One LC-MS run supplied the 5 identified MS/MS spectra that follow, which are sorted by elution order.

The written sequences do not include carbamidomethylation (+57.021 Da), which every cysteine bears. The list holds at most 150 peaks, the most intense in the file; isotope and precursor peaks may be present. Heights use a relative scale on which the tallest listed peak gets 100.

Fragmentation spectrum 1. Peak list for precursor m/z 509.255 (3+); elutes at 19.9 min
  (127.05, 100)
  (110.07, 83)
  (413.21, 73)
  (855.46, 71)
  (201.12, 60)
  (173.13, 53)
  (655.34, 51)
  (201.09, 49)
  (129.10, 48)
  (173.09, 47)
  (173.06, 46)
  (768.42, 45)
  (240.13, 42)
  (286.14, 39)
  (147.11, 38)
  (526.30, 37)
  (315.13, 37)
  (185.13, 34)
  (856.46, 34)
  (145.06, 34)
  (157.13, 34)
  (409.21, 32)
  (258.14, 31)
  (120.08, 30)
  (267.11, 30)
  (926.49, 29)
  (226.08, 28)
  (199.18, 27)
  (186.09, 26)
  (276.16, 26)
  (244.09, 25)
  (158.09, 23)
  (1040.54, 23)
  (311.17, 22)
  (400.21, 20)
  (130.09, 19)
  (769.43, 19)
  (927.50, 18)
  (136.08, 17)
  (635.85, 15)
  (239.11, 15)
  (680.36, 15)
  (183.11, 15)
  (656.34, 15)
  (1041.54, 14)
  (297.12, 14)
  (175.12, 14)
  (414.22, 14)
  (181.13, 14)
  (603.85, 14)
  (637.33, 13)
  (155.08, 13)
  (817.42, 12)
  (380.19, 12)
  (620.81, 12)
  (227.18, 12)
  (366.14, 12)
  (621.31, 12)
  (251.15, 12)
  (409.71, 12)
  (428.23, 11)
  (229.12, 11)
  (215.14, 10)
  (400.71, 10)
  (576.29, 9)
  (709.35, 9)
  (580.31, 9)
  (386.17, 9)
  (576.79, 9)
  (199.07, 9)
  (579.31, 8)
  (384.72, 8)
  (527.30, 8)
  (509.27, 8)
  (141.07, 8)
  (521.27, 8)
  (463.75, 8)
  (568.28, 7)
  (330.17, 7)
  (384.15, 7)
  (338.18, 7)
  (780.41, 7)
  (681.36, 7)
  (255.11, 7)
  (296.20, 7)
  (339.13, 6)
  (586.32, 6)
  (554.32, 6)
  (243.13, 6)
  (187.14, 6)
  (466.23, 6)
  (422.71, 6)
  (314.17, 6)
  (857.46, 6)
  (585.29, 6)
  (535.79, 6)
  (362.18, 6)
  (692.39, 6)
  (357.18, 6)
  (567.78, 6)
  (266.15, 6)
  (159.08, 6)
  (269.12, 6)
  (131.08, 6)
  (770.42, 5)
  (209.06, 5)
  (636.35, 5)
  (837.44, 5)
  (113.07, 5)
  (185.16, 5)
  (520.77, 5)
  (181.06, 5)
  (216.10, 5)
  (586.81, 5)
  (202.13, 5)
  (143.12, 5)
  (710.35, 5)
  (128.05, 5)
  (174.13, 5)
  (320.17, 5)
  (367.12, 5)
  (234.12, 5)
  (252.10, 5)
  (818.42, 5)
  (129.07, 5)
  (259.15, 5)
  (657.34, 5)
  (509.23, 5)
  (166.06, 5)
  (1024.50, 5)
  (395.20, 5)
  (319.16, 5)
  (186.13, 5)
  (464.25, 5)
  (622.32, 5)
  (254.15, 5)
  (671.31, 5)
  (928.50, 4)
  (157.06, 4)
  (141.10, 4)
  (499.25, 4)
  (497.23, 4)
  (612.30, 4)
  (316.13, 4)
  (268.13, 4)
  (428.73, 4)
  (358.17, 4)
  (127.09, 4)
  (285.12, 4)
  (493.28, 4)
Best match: GDLAENASLEIHEK (very strong, 99%)
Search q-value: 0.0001; Protein: FeS cluster assembly protein SufB (sufB, C7GG35); Residues: 184-197
Explained peaks: 147.11 y1; 276.16 y2; 413.21 y3; 526.30 y4; 655.34 y5; 768.42 y6; 384.72 y6^2; 855.46 y7; 428.23 y7^2; 926.49 y8; 463.75 y8^2; 1040.54 y9; 520.77 y9^2; 585.29 y10^2; 620.81 y11^2; 173.06 b2; 286.14 b3; 357.18 b4; 129.10 y1-H2O; 130.09 y1-NH3; 395.20 y3-H2O; 637.33 y5-H2O; 837.44 y7-H2O; 576.29 y10-H2O^2; 612.30 y11-NH3^2; 268.13 b3-H2O; 145.06 a2; 258.14 a3; 297.12 int. AEN-H2O; 314.17 int. LAE; 315.13 int. AEN; 330.17 int. SLE; 362.18 int. EIH-H2O; 380.19 int. EIH; 386.17 int. AENA; 493.28 int. LEIH; 509.23 int. EIHE; 110.07 imm. H; 259.15 a3+i; 316.13 int. AEN+i; 414.22 y3+i; 428.73 y7^2+i; 464.25 y8^2+i; 527.30 y4+i; 576.79 y10-H2O^2+i; 621.31 y11^2+i; 656.34 y5+i; 657.34 y5+2i; 769.43 y6+i; 856.46 y7+i; 857.46 y7+2i; 927.50 y8+i; 928.50 y8+2i; 1041.54 y9+i

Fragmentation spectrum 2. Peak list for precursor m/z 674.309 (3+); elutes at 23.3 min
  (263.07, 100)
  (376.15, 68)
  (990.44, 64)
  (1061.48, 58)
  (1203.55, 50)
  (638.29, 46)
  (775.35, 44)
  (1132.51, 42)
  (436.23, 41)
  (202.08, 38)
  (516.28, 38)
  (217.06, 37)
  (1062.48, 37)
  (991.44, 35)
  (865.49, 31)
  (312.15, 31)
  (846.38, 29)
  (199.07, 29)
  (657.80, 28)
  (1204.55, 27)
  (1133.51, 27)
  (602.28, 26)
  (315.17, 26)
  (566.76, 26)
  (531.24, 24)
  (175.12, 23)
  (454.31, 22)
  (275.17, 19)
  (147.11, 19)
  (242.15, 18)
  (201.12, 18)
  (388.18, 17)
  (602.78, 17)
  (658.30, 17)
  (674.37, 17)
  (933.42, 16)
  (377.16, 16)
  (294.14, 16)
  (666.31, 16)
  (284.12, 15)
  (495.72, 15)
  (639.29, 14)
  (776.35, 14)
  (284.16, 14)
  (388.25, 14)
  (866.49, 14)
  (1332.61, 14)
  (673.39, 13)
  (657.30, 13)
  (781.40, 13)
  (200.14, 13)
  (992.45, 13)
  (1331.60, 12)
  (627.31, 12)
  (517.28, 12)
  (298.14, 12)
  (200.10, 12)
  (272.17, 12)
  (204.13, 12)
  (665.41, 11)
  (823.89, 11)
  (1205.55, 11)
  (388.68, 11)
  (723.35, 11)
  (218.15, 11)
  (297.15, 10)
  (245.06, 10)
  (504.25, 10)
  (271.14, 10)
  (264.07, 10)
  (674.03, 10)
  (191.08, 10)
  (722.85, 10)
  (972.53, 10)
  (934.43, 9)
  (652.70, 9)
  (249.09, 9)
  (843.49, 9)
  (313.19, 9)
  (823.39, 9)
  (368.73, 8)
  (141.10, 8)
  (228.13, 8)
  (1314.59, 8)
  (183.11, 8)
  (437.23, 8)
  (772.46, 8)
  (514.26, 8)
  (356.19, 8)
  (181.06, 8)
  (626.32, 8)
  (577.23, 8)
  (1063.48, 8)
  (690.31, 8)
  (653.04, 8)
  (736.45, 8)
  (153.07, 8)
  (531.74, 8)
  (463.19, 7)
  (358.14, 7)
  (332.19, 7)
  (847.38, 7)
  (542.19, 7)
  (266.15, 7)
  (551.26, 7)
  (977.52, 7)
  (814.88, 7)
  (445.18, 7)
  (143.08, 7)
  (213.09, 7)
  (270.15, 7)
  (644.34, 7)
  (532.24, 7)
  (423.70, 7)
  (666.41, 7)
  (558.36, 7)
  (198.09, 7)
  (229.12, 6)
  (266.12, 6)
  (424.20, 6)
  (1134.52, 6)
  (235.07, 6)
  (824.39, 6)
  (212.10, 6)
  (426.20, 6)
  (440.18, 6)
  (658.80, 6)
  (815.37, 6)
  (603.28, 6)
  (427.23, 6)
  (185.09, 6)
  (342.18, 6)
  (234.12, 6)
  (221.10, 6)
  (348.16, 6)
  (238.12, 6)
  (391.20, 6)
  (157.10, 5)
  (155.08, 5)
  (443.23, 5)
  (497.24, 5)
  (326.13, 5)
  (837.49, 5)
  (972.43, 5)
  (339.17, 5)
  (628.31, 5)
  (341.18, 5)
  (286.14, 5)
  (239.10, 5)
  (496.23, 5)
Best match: M(+15.99)DLSNLQAAAGSAHSDNFR (very strong, 99%)
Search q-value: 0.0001; Protein: Large ribosomal subunit protein uL15 (rplO, C7GCY5); Residues: 1-19
Explained peaks: 175.12 y1; 436.23 y3; 551.26 y4; 638.29 y5; 775.35 y6; 388.18 y6^2; 846.38 y7; 423.70 y7^2; 933.42 y8; 990.44 y9; 495.72 y9^2; 1061.48 y10; 531.24 y10^2; 1132.51 y11; 566.76 y11^2; 1203.55 y12; 602.28 y12^2; 1331.60 y13; 666.31 y13^2; 722.85 y14^2; 823.39 y16^2; 263.07 b2; 376.15 b3; 463.19 b4; 577.23 b5; 690.31 b6; 972.43 y9-H2O; 1314.59 y13-NH3; 657.30 y13-H2O^2; 657.80 y13-NH3^2; 814.88 y16-NH3^2; 199.07 b2-CH4SO; 245.06 b2-H2O; 312.15 b3-CH4SO; 358.14 b3-H2O; 445.18 b4-H2O; 235.07 a2; 348.16 a3; 143.08 int. AA; 183.11 int. LS-H2O; 200.10 int. QA; 200.14 int. NL-CO; 201.12 int. LS; 202.08 int. SN; 228.13 int. NL; 229.12 int. DL; 242.15 int. LQ; 271.14 int. QAA; 297.15 int. LSN-H2O; 313.19 int. LQA; 315.17 int. LSN; 342.18 int. QAAA; 356.19 int. NLQ; 427.23 int. NLQA; 443.23 int. SNLQ; 264.07 b2+i; 377.16 b3+i; 388.68 y6^2+i; 424.20 y7^2+i; 437.23 y3+i; 496.23 y9^2+i; 531.74 y10^2+i; 532.24 y10^2+2i; 602.78 y12^2+i; 603.28 y12^2+2i; 639.29 y5+i; 658.30 y13-NH3^2+i; 658.80 y13-NH3^2+2i; 723.35 y14^2+i; 776.35 y6+i; 815.37 y16-NH3^2+i; 823.89 y16^2+i; 824.39 y16^2+2i; 847.38 y7+i; 934.43 y8+i; 991.44 y9+i; 992.45 y9+2i; 1062.48 y10+i; 1063.48 y10+2i; 1133.51 y11+i; 1134.52 y11+2i; 1204.55 y12+i; 1332.61 y13+i
Looks chimeric with: RLALPNAEIM(+15.99)IHQPSGGAK (3+, m/z 673.70): 147.11 y1; 218.15 y2; 275.17 y3; 332.19 y4; 454.31 b4; 516.28 y6; 644.34 y7; 665.41 b6; 736.45 b7; 781.40 y8; 865.49 b8

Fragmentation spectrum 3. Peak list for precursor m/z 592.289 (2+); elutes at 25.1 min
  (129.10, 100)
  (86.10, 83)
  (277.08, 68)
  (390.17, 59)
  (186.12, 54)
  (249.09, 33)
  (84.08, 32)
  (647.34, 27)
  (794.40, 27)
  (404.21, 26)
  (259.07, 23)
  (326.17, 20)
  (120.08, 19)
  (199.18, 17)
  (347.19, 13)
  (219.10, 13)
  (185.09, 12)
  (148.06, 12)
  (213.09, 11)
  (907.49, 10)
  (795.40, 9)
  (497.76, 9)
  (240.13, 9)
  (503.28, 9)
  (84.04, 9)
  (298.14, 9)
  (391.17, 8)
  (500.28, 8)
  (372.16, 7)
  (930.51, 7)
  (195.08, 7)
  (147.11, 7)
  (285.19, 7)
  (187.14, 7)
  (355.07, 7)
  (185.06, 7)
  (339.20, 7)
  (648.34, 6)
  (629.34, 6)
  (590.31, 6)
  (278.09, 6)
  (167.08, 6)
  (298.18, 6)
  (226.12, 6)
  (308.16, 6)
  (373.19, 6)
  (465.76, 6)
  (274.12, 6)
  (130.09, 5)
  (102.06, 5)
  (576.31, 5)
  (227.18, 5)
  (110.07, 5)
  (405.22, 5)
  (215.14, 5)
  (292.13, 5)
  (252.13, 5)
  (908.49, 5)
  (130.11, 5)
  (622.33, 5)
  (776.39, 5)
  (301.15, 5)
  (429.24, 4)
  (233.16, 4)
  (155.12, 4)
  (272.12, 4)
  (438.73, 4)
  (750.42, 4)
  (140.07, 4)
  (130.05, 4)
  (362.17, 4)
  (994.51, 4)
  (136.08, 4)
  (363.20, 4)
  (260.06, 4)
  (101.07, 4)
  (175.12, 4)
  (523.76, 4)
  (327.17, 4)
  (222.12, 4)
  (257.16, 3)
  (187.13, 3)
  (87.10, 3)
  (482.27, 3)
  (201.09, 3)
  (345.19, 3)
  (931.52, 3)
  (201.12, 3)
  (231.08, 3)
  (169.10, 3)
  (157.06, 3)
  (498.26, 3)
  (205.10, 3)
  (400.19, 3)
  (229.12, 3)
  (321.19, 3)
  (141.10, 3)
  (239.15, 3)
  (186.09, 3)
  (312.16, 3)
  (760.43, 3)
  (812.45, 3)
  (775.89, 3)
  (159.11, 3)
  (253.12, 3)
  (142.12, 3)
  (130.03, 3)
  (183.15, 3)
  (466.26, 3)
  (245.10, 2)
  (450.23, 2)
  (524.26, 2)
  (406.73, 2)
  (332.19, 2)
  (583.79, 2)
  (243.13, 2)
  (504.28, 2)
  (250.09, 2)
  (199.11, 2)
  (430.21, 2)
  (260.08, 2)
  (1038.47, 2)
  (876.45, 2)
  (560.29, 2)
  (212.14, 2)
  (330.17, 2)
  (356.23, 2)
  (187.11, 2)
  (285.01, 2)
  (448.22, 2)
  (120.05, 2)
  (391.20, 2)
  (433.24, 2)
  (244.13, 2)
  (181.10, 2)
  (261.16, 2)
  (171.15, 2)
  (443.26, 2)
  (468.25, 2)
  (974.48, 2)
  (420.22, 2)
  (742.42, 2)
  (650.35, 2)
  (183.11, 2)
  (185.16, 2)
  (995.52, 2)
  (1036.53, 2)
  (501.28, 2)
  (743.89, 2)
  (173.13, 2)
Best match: M(+15.99)ELFGSVGKAE (very strong, 99%)
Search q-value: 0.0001; Protein: Fructose-1,6-bisphosphate aldolase, class II (fba, C7G5D8); Residues: 278-288
Explained peaks: 148.06 y1; 219.10 y2; 347.19 y3; 404.21 y4; 503.28 y5; 590.31 y6; 647.34 y7; 794.40 y8; 907.49 y9; 277.08 b2; 390.17 b3; 130.05 y1-H2O; 201.09 y2-H2O; 330.17 y3-NH3; 776.39 y8-H2O; 213.09 b2-CH4SO; 259.07 b2-H2O; 326.17 b3-CH4SO; 372.16 b3-H2O; 120.05 a1; 249.09 a2; 362.17 a3; 560.29 prec-CH4SO^2; 159.11 int. SV-CO; 169.10 int. SV-H2O; 186.12 int. GK; 187.11 int. SV; 205.10 int. FG; 215.14 int. EL-CO; 226.12 int. GSV-H2O; 233.16 int. LF-CO; 243.13 int. EL; 244.13 int. GSV; 257.16 int. GKA; 261.16 int. LF; 274.12 int. FGS-H2O; 285.19 int. VGK; 292.13 int. FGS; 301.15 int. GSVG; 356.23 int. VGKA; 391.20 int. FGSV; 405.22 int. LFGS; 84.04 imm. E-H2O; 84.08 imm. K-NH3; 86.10 imm. L/I; 102.06 imm. E; 120.08 imm. F; 87.10 imm. L/I+i; 187.13 int. GK+i; 250.09 a2+i; 260.08 b2-H2O+i; 278.09 b2+i; 327.17 b3-CH4SO+i; 391.17 b3+i; 504.28 y5+i; 648.34 y7+i; 795.40 y8+i; 908.49 y9+i

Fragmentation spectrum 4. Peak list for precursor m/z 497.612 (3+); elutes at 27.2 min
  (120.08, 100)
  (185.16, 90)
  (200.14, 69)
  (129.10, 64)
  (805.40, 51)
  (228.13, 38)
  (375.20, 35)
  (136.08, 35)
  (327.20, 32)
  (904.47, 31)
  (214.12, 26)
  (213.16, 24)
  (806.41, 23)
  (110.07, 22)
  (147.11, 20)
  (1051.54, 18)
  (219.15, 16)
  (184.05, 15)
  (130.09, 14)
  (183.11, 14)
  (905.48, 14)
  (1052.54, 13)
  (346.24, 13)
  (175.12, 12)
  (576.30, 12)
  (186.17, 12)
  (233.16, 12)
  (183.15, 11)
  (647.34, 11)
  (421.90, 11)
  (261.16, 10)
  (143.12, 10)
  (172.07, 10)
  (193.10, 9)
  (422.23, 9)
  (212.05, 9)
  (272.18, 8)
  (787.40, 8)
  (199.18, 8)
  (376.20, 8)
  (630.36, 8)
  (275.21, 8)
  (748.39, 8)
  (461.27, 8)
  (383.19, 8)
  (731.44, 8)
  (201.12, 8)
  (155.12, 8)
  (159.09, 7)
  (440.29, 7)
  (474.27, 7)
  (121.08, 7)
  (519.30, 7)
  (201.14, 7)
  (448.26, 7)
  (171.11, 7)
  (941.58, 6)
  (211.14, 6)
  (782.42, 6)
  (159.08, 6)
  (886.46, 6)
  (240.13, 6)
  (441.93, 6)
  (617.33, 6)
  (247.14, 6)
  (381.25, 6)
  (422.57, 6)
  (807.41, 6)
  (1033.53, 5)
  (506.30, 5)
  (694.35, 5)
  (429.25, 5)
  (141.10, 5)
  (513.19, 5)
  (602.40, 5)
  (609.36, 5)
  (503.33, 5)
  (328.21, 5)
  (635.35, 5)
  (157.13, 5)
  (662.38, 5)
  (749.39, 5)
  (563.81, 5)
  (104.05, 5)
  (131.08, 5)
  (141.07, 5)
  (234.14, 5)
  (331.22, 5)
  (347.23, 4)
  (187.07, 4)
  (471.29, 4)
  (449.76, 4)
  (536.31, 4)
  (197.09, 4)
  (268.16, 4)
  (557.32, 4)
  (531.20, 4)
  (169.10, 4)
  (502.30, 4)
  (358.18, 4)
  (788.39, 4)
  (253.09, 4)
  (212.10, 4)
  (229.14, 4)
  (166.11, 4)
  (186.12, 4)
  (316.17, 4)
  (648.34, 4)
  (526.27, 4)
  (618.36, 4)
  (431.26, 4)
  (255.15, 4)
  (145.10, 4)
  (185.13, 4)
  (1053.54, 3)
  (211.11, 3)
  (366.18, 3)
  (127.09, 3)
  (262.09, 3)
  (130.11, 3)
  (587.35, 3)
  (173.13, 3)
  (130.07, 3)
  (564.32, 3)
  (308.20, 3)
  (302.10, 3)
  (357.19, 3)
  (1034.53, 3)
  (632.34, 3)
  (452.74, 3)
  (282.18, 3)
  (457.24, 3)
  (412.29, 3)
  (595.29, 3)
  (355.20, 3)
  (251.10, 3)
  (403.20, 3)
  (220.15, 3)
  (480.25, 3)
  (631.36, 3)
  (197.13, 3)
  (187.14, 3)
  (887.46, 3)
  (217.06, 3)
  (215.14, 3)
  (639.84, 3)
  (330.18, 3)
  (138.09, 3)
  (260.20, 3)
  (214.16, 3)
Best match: IVNLFVGTADDAKK (very strong, 99%)
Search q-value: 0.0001; Protein: Cobalt chelatase (CbiK) (cbiK, C7GBL6); Residues: 486-499
Explained peaks: 147.11 y1; 275.21 y2; 346.24 y3; 461.27 y4; 576.30 y5; 647.34 y6; 748.39 y7; 805.40 y8; 403.20 y8^2; 904.47 y9; 452.74 y9^2; 1051.54 y10; 526.27 y10^2; 639.84 y12^2; 213.16 b2; 327.20 b3; 440.29 b4; 587.35 b5; 129.10 y1-H2O; 130.09 y1-NH3; 787.40 y8-H2O; 886.46 y9-H2O; 1033.53 y10-H2O; 185.16 a2; 412.29 a4; 302.10 int. ADD; 375.20 int. NLF; 474.27 int. VNLF; 120.08 imm. F; 121.08 imm. F+i; 130.11 y1-H2O+i; 186.17 a2+i; 214.16 b2+i; 328.21 b3+i; 376.20 int. NLF+i; 648.34 y6+i; 749.39 y7+i; 788.39 y8-H2O+i; 806.41 y8+i; 807.41 y8+2i; 887.46 y9-H2O+i; 905.48 y9+i; 1034.53 y10-H2O+i; 1052.54 y10+i

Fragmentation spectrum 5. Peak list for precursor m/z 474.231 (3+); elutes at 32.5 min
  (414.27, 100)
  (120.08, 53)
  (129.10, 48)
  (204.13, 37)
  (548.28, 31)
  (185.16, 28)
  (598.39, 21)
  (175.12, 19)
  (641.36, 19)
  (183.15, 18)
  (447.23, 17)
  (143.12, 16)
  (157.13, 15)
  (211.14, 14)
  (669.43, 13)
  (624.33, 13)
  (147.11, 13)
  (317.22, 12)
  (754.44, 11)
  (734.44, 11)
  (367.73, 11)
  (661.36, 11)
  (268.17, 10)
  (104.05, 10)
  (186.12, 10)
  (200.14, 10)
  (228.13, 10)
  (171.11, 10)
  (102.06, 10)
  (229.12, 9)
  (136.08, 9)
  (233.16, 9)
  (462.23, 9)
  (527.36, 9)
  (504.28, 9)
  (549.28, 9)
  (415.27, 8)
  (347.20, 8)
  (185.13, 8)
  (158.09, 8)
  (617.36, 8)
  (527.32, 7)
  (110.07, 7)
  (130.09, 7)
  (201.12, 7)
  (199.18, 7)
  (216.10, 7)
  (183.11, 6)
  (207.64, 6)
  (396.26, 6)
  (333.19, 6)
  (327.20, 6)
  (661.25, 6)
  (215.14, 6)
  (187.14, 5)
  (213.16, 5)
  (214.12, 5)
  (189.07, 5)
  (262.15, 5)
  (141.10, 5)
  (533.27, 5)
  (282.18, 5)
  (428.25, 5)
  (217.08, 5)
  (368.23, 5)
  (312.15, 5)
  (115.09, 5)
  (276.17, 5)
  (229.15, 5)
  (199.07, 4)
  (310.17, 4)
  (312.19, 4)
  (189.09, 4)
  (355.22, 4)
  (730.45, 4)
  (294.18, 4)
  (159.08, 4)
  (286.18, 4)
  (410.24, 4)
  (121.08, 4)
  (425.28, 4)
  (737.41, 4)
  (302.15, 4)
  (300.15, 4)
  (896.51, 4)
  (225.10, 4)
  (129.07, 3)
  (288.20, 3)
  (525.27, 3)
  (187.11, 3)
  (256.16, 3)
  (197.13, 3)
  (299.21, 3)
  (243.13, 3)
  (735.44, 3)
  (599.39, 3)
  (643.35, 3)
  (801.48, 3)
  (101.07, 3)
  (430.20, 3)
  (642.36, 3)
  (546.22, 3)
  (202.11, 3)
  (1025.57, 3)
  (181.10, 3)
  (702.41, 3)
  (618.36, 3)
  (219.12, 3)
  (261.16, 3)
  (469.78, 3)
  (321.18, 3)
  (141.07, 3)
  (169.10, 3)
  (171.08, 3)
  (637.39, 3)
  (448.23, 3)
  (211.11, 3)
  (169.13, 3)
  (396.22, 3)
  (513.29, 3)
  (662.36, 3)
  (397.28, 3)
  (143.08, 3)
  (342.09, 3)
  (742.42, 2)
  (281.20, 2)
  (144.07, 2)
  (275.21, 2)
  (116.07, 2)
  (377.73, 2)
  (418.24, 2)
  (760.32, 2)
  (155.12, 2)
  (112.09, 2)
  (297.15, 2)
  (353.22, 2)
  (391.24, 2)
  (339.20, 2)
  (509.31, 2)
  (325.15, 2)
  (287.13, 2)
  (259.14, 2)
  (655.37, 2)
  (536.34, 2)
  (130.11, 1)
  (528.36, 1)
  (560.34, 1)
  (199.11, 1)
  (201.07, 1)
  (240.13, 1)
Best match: MGLEDDVLTNASR (strong, 90%)
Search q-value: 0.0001; Protein: CheW-like protein (cheW_2, C7GBT3); Residues: 72-84
Explained peaks: 175.12 y1; 262.15 y2; 333.19 y3; 447.23 y4; 548.28 y5; 661.36 y6; 189.07 b2; 302.15 b3; 546.22 b5; 661.25 b6; 760.32 b7; 158.09 y1-NH3; 430.20 y4-NH3; 643.35 y6-H2O; 742.42 y7-H2O; 102.06 imm. E; 104.05 imm. M; 112.09 imm. R-NH3; 448.23 y4+i; 549.28 y5+i; 662.36 y6+i

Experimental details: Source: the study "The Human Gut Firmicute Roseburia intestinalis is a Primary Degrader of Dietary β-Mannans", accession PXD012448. This one is from Roseburia intestinalis L1-82. Sample details: strain: L1-82; genome: PRJNA30005; medium: YCFA with 0.5% glucose; time: mid-exponential phase. Digestion of the proteins employed trypsin. Instrument and fragmentation method: Q Exactive, HCD.